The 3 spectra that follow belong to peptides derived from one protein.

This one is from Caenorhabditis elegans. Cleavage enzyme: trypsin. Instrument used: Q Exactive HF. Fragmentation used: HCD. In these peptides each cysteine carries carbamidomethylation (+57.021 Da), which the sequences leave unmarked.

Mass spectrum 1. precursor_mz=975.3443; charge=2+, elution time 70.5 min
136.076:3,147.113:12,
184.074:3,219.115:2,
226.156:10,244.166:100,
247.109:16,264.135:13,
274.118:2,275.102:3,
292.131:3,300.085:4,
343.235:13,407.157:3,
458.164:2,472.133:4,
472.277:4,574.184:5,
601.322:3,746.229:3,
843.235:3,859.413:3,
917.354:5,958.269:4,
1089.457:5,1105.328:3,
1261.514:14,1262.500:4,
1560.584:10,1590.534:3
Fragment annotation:
y1 +K 147.11
y2 +P 244.17
y3 +V 343.24
y4 +E 472.28
y5 +E 601.32
y7 +EE 859.41
y9 +DD 1089.46
y11 +GD 1261.51
b2 +QY 292.13
b3 +D 407.16
y2-H2O 226.16
y14-H3PO4 1560.58
b2-H2O 274.12
b2-NH3 275.10
a2 264.14
Imm-Y 136.08
First choice: QYDS[Phospho]DGDDDEEEEVPK
Match confidence: very high, 99%

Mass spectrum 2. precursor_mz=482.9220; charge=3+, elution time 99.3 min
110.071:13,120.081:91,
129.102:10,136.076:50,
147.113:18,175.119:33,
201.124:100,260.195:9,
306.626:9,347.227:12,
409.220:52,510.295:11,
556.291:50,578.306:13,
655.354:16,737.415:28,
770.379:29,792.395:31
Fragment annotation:
y1 +R 175.12
y3 +YA 409.22
y4 +F 556.29
y5 +V 655.35
y6 +D 770.38
b5 578.31
b7 +VD 792.40
Imm-H 110.07
Imm-F 120.08
Imm-Y 136.08
First choice: VNNHLVDVFYAR
Match confidence: very high, 99%

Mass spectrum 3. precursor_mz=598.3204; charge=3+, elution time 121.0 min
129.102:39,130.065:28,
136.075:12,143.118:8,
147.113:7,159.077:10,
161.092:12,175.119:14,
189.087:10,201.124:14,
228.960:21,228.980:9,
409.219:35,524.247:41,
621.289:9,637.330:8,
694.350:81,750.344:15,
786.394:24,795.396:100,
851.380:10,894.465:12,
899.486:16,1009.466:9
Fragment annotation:
y1 +R 175.12
y3 +SF 409.22
y4 +D 524.25
y5 +L 637.33
y6 +G 694.35
y7 +T 795.40
y8 +V 894.47
b8 786.39
b9 +L 899.49
internal-TG 159.08
internal-VT 201.12
First choice: AKDAEITGLVTGLDSFR
Match confidence: very high, 98%

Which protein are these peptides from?
Nucleolin homolog 1 (nucl-1, O45181).

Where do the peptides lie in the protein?
QYDSDGDDDEEEEVPK (193-208), AKDAEITGLVTGLDSFR (564-580), VNNHLVDVFYAR (701-712).

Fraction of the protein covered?
The peptides cover 45 of the 798 residues, i.e. 6%.